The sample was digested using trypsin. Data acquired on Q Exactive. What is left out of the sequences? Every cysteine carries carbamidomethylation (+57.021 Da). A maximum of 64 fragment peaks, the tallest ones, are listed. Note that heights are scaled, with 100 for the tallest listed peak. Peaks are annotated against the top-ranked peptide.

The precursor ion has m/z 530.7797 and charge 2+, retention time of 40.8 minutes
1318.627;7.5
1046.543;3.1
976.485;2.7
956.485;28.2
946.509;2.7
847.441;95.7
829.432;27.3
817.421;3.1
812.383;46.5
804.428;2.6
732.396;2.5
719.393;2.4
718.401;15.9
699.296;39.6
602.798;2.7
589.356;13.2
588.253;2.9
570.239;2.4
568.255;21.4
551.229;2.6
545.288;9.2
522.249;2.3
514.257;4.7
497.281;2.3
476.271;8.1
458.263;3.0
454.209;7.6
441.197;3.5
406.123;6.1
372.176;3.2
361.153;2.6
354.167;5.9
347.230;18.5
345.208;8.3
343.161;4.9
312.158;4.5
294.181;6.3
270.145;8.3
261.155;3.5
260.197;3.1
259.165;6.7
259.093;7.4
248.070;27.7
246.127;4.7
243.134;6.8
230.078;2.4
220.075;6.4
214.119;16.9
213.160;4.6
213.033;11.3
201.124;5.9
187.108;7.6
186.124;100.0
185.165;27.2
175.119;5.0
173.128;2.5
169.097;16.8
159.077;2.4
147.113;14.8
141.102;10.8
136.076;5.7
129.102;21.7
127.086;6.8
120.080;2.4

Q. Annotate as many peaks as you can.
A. y(1) at 147.113, y(2) at 260.197, y(3) at 347.230, y(4) at 476.271, y(5) at 589.356, y(6) at 718.401, y(7) at 847.441, y(8) at 946.509, b(2) at 214.119, b(3) at 343.161, y(1)-H2O at 129.102, y(4)-H2O at 458.263, y(7)-H2O at 829.432, a(2) at 186.124, internal-SL-CO at 173.128, internal-SL at 201.124, internal-EL at 243.134, internal-EE at 259.093, internal-EEL-H2O at 354.167, internal-EEL at 372.176

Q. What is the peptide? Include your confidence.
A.
1. NVEELESLK (99%)
Likely interfering peptide: SCLMNCFK, 2+, precursor 530.23. Ions: b(2) at 248.070, y(2) at 294.181, b(3) at 361.153, y(3) at 454.209, y(4) at 568.255, y(5) at 699.296, y(6) at 812.383